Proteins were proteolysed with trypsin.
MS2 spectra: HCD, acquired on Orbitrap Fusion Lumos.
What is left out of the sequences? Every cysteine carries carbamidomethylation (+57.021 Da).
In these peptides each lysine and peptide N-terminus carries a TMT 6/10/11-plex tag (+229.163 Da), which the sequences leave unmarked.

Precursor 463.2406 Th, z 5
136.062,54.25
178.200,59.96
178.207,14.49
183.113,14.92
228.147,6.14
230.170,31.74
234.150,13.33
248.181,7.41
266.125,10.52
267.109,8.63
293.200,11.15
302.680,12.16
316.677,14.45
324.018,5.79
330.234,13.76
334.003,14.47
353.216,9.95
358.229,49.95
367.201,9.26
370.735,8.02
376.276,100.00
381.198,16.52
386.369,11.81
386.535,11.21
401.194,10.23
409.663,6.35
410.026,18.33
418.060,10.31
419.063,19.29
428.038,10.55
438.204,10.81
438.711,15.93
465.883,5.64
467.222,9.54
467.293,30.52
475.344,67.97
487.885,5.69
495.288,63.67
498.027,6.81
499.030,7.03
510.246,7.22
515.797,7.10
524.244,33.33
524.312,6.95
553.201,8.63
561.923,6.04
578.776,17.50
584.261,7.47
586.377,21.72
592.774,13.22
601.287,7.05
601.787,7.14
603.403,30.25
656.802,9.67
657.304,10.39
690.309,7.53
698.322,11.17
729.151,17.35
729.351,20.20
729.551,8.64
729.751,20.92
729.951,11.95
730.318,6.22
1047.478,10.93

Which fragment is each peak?
376.276 y1 +K, 475.344 y2 +V, 603.403 y3 +Q, 370.735 y4^2+ +H, 358.229 b1 +Q, 495.288 b2 +H, 316.677 b3^2+ +H, 381.198 b4^2+ +E, 438.711 b5^2+ +D, 467.222 b6^2+ +G, 1047.478 b7 +N, 524.244 b7^2+, 592.774 b8^2+ +H, 656.802 b9^2+ +Q, 438.204 b9^3+, 730.318 b10^2+ +M(+15.99), 586.377 y3-17, 584.261 b8-17^2+, 330.234 a1, 467.293 a2, 266.125 internal-HQ, 267.109 internal-HE, 230.170 tag ion, 657.304 b9^2+ 13C

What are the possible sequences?
QHHEDGNHQM(+15.99)LHQVK
Probability correct: 99%

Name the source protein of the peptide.
Beta-mannosidase (Manba, Q8K2I4), residues 586 to 600.

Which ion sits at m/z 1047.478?
The ion observed at m/z 1047.478 is b7. It represents the first 7 residues (QHHEDGN), charge 1+.